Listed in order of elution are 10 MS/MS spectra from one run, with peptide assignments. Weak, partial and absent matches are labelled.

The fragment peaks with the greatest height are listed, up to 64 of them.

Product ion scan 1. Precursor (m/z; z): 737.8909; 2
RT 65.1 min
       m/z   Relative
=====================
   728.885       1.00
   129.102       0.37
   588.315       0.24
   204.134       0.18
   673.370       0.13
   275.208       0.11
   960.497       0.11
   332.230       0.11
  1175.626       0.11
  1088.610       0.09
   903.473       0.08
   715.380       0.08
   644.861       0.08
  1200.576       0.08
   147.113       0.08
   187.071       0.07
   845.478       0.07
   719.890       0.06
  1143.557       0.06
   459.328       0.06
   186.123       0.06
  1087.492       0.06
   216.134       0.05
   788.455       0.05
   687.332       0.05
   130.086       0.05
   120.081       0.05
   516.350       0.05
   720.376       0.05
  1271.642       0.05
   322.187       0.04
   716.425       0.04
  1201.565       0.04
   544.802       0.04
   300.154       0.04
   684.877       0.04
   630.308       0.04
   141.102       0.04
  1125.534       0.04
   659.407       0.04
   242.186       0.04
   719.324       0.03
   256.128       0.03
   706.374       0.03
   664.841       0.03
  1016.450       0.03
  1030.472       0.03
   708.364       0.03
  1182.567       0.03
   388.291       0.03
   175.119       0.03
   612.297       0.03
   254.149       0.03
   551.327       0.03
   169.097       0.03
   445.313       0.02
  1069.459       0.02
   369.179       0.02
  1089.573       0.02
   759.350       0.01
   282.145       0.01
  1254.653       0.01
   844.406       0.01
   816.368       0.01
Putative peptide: EGISKDEAE[Carbamidomethyl]ALKK
Probability correct: 35%
Lower-ranked matches: EGISKDE[Carbamidomethyl]AEALKK, 25%; EGISKDEAEALK[Carbamidomethyl]K, 5%
Peak annotations (top candidate):
* 129.102 = y1-H2O
* 130.086 = y1-NH3
* 147.113 = y1
* 187.071 = b2
* 216.134 = internal SK
* 242.186 = internal LK
* 275.208 = y2
* 282.145 = b3-H2O
* 300.154 = b3
* 369.179 = b4-H2O
* 388.291 = y3
* 459.328 = y4
* 544.802 = y9^2
* 588.315 = y10^2
* 612.297 = b6-H2O
* 630.308 = b6
* 644.861 = y11^2
* 664.841 = b12^2
* 673.370 = y12^2
* 716.425 = y6
* 728.885 = prec-H2O^2
* 759.350 = b7
* 845.478 = y7
* 960.497 = y8
* 1016.450 = b9
* 1087.492 = b10
* 1175.626 = y10
* 1182.567 = b11-H2O
* 1200.576 = b11

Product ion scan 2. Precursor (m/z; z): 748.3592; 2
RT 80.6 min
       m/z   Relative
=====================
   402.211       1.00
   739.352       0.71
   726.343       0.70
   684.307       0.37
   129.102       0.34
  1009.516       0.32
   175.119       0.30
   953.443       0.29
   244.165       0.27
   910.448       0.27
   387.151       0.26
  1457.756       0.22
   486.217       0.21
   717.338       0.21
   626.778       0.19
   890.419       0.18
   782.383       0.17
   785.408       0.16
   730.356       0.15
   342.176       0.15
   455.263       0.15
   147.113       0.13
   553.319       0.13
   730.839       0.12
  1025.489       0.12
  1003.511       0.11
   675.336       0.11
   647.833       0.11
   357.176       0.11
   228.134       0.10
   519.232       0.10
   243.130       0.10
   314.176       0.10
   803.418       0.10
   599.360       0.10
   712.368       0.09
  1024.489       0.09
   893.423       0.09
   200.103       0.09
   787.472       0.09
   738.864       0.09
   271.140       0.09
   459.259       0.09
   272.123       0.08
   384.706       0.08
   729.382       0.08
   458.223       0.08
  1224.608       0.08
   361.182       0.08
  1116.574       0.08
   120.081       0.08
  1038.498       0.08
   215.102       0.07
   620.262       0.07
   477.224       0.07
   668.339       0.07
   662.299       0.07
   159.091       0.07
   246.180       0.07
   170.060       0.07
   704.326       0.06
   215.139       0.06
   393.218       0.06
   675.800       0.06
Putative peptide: GDVDVVQNDGHALR selected as M+1
Probability correct: 80%
Lower-ranked matches: none
Peak annotations:
* 175.119 = y1
* 272.123 = b3
* 342.176 = internal VQN
* 387.151 = b4
* 458.223 = a5
* 486.217 = b5
* 553.319 = y5
* 668.339 = y6
* 738.864 = prec-H2O^2
* 739.352 = prec-NH3^2
* 782.383 = y7
* 893.423 = y8-NH3
* 910.448 = y8
* 1009.516 = y9

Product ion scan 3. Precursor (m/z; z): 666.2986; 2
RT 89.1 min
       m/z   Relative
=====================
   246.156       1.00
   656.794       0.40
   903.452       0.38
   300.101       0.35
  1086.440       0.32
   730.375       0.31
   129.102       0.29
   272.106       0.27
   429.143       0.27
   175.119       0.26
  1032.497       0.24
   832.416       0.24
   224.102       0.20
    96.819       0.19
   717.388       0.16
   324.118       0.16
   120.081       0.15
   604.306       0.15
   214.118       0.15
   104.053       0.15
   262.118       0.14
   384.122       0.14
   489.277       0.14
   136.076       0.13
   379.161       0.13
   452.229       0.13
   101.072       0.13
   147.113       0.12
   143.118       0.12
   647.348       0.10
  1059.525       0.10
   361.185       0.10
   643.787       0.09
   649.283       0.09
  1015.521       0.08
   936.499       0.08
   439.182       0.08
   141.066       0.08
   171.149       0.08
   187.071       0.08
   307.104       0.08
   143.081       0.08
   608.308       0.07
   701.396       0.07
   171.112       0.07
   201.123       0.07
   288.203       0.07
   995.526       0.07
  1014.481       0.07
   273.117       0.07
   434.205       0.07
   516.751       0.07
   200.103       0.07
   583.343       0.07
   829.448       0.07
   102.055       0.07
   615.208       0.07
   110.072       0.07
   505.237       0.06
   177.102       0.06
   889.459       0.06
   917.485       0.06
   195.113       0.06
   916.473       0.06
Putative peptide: QPDMEPDTEIR selected as M+1
Probability correct: 35%
Lower-ranked matches: none
Peak annotations:
* 101.072 = a1
* 102.055 = imm E
* 104.053 = imm M
* 175.119 = y1
* 288.203 = y2
* 324.118 = b3-NH3
* 656.794 = prec-H2O^2
* 730.375 = y6

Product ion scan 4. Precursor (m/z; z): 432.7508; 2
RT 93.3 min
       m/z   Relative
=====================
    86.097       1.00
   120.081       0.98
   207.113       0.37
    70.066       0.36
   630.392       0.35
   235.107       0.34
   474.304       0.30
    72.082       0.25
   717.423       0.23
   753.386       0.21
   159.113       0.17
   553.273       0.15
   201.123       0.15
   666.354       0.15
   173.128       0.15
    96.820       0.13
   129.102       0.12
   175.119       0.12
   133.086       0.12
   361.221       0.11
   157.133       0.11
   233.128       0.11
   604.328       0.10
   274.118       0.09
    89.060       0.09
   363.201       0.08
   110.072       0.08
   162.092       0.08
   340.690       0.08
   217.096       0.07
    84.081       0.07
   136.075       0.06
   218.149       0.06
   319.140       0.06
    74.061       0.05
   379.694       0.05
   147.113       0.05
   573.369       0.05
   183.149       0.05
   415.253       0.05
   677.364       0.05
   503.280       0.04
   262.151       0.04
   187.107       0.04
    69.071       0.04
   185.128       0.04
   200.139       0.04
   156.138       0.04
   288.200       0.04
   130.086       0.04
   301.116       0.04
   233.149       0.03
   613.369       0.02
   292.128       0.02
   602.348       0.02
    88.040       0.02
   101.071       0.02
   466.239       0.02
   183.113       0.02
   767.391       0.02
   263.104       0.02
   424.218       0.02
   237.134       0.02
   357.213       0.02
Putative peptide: FSGVLVSR
Probability correct: 99%
Lower-ranked matches: none
Molecular formula: C39H65N11O11 | Calculated mass: 863.4865 Da | Explained intensity: 58% | Peptide ends: one end was not made by the enzyme
Peak annotations:
* 72.082 = imm V
* 86.097 = imm L/I
* 120.081 = imm F
* 159.113 = internal VS-CO
* 175.119 = y1
* 187.107 = internal VS
* 207.113 = a2
* 217.096 = b2-H2O
* 235.107 = b2
* 262.151 = y2
* 274.118 = b3-H2O
* 292.128 = b3
* 357.213 = internal SGVL
* 361.221 = y3
* 474.304 = y4
* 573.369 = y5
* 613.369 = y6-NH3
* 630.392 = y6
* 717.423 = y7

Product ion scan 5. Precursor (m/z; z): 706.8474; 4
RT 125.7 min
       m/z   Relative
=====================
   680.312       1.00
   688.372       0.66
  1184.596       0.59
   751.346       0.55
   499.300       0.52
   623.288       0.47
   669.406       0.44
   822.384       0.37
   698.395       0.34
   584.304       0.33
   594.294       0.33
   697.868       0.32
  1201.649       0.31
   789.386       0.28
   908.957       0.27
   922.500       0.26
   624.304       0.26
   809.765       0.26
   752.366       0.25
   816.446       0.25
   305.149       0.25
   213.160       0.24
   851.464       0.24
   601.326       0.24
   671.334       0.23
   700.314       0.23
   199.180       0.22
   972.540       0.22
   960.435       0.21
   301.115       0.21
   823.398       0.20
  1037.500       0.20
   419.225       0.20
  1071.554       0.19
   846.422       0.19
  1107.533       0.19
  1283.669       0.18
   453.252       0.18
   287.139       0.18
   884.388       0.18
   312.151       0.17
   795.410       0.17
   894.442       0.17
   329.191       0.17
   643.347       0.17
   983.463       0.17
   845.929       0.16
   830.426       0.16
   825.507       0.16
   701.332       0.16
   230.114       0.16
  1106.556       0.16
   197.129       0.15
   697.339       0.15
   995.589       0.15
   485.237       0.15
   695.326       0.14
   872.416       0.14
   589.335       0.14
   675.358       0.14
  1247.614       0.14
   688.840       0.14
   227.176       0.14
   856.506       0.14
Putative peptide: K[Carbamidomethyl]GLAASSQNEYKENLC[Carbamidomethyl]SAM[Oxidation]GIGIGPR
Probability correct: 10%
Lower-ranked matches: KGLAASSQNEYK[Carbamidomethyl]ENLC[Carbamidomethyl]SAM[Oxidation]GIGIGPR, 10%; [Carbamidomethyl]-KGLAASSQNEYKENLC[Carbamidomethyl]SAM[Oxidation]GIGIGPR, 5%
Peak annotations (top candidate):
* 329.191 = y3
* 499.300 = y5
* 624.304 = y12^2
* 669.406 = y7
* 789.386 = b14^2
* 816.446 = y8
* 845.929 = b15^2
* 960.435 = b17-H2O^2
* 1247.614 = y12

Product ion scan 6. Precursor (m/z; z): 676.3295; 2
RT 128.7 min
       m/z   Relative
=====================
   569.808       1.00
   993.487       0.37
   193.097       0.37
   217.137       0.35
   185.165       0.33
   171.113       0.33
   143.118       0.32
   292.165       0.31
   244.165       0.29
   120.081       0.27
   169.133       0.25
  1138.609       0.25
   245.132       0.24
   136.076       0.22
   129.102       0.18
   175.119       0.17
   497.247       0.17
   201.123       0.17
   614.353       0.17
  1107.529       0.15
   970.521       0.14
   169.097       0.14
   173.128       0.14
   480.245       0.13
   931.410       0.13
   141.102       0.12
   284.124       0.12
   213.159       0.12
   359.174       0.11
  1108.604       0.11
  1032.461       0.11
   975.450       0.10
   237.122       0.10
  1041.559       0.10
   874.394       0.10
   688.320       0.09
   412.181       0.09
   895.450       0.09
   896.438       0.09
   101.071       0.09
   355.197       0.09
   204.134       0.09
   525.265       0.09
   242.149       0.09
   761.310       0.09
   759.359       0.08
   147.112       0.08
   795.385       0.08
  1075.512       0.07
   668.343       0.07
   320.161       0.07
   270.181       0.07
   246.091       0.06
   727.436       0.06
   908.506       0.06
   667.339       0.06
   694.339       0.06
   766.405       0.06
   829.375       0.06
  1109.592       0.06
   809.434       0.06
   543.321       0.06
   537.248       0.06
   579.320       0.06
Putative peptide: LMNPTTDVFE[Carbamidomethyl]K
Probability correct: 70%
Lower-ranked matches: none
Peak annotations:
* 120.081 = imm F
* 129.102 = y1-H2O
* 147.112 = y1
* 217.137 = a2
* 245.132 = b2
* 359.174 = b3
* 480.245 = y3
* 497.247 = y8^2
* 694.339 = y5
* 795.385 = y6
* 896.438 = y7
* 993.487 = y8
* 1107.529 = y9

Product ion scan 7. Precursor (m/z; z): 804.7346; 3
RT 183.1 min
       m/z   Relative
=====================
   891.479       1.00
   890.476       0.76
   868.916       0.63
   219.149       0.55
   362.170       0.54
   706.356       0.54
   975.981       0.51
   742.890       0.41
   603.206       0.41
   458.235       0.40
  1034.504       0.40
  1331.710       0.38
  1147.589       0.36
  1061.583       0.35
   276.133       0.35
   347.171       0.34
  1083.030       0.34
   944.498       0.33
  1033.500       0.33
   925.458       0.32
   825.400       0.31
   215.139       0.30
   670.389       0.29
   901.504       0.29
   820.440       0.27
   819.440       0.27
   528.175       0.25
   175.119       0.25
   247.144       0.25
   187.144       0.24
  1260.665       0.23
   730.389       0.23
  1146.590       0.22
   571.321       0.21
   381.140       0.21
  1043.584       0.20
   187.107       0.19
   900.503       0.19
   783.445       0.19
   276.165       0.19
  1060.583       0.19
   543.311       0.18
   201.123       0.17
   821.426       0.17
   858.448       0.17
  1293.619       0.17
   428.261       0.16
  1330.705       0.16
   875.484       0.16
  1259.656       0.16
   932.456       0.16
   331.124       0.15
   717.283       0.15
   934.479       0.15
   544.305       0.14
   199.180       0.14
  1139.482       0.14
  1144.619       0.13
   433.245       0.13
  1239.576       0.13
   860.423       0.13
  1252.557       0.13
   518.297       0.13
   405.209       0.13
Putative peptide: FVDVTISGADFTDVPMRGDQLK selected as M+1
Probability correct: 99%
Lower-ranked matches: none
Molecular formula: C106H167N27O35S | Calculated mass: 2410.1839 Da | Explained intensity: 22%
Peak annotations:
* 219.149 = a2
* 247.144 = b2
* 331.124 = internal SGAD
* 362.170 = b3
* 825.400 = y15^2
* 868.916 = y16^2
* 925.458 = y17^2
* 944.498 = y8
* 975.981 = y18^2
* 1083.030 = y20^2

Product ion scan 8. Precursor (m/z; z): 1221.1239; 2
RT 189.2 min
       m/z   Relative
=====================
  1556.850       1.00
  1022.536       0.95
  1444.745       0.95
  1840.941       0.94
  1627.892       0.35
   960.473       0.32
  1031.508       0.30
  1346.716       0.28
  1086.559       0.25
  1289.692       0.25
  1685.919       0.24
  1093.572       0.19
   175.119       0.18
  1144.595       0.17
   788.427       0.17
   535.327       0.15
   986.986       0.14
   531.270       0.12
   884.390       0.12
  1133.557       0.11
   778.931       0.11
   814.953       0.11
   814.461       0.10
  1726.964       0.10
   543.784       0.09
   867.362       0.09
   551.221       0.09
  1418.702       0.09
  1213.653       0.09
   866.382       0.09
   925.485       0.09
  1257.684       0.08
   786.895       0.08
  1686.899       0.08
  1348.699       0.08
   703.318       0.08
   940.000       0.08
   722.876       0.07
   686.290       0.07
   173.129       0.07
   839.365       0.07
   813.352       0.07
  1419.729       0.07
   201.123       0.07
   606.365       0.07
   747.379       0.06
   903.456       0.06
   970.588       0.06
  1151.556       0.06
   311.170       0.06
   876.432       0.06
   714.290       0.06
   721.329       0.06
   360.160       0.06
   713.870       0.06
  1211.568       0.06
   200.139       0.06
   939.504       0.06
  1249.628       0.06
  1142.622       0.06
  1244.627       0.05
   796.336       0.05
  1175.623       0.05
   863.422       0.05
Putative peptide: YSWNYVAPLGPVAPPPTVGNANR selected as M+1
Probability correct: 99%
Lower-ranked matches: none
Molecular formula: C113H166N30O31 | Calculated mass: 2439.2335 Da | Explained intensity: 48%
Peak annotations:
* 173.129 = internal TV-CO
* 175.119 = y1
* 201.123 = internal TV
* 531.270 = y5
* 535.327 = internal PLGPVA
* 551.221 = b4
* 686.290 = a5
* 714.290 = b5
* 778.931 = y16^2
* 796.336 = b6-NH3
* 813.352 = b6
* 866.382 = b7-H2O
* 867.362 = b7-NH3
* 884.390 = b7
* 925.485 = y9
* 1022.536 = y10
* 1086.559 = y21-H2O^2
* 1093.572 = y11
* 1151.556 = b10
* 1175.623 = y12-NH3
* 1289.692 = y13
* 1346.716 = y14
* 1418.702 = b13
* 1556.850 = y16
* 1627.892 = y17
* 1726.964 = y18

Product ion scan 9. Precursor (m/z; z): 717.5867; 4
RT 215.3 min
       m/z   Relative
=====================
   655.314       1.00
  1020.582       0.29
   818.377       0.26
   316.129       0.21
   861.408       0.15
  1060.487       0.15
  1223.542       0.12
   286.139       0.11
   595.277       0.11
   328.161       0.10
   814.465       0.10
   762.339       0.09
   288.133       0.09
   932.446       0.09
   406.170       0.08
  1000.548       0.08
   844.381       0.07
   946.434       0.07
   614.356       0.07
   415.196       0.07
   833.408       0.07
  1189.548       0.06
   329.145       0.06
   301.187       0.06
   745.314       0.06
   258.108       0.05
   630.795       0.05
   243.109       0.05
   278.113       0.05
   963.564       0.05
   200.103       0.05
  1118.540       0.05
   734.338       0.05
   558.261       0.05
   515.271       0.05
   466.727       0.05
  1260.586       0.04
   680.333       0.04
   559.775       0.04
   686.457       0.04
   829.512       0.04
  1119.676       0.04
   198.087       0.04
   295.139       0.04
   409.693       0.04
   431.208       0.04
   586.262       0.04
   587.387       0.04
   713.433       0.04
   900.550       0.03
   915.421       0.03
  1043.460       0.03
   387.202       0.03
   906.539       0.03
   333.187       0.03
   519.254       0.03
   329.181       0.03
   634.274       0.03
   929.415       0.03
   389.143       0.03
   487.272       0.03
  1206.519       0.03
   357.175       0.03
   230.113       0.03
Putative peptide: LAGNYDQVAQEAVDAVYNQYPN[Ammonia-loss]GATGR
Probability correct: 70%
Lower-ranked matches: none
Peak annotations:
* 200.103 = internal AQ
* 230.113 = internal GAT
* 243.109 = internal NQ
* 258.108 = internal QE
* 278.113 = internal NY
* 286.139 = internal AVD
* 328.161 = y7^2
* 329.145 = internal AQE
* 333.187 = y3
* 357.175 = internal AVDA
* 387.202 = y4-NH3
* 406.170 = internal YNQ
* 409.693 = y8^2
* 519.254 = b5
* 558.261 = y6
* 634.274 = b6
* 655.314 = y7
* 745.314 = b7-NH3
* 762.339 = b7
* 818.377 = y8
* 833.408 = a8
* 844.381 = b8-NH3
* 861.408 = b8
* 915.421 = b9-NH3
* 929.415 = y9-NH3
* 932.446 = b9
* 946.434 = y9
* 1189.548 = b11
* 1206.519 = y11-NH3
* 1223.542 = y11
* 1260.586 = b12

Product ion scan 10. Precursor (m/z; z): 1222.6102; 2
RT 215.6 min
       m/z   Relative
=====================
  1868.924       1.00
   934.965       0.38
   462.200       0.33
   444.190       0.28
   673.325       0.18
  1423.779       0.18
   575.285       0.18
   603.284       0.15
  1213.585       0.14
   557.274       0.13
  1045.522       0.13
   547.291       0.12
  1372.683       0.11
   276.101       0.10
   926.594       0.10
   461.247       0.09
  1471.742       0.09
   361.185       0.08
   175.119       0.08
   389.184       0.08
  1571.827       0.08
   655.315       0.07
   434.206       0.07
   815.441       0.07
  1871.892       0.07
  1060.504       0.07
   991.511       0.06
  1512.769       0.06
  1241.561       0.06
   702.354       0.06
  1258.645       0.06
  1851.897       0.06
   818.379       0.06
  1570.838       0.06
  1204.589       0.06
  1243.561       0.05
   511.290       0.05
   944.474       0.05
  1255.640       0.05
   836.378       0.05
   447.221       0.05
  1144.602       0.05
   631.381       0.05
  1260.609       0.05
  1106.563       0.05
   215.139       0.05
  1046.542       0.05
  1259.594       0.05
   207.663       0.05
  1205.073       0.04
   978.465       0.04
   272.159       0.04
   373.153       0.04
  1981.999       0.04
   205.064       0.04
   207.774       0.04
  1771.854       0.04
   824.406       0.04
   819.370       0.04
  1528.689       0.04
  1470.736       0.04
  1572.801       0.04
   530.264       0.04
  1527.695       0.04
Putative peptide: SVM[Oxidation]GAIPGGWVNNVTELVNQGER selected as M+1
Probability correct: 99%
Lower-ranked matches: none
Molecular formula: C104H167N31O35S | Calculated mass: 2442.1962 Da | Explained intensity: 66%
Peak annotations:
* 175.119 = y1
* 205.064 = internal M[Oxidation]G
* 276.101 = internal M[Oxidation]GA
* 361.185 = y3
* 373.153 = b4-H2O
* 389.184 = internal M[Oxidation]GAI
* 434.206 = a5
* 444.190 = b5-H2O
* 462.200 = b5
* 511.290 = b6-CH4SO
* 547.291 = a6
* 557.274 = b6-H2O
* 575.285 = b6
* 603.284 = y5
* 702.354 = y6
* 815.441 = y7
* 934.965 = y17^2
* 944.474 = y8
* 991.511 = y18^2
* 1045.522 = y9
* 1046.542 = y20-H2O^2
* 1144.602 = y10
* 1213.585 = prec-NH3^2
* 1258.645 = y11
* 1372.683 = y12
* 1471.742 = y13
* 1771.854 = y16
* 1851.897 = y17-NH3
* 1868.924 = y17
* 1981.999 = y18

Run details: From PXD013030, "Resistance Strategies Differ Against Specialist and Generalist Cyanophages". Sample conditions: organism: Synechococcus; treatment: uninfected. Proteins were subjected to digestion with trypsin. Spectra from Q Exactive, fragmentation method HCD.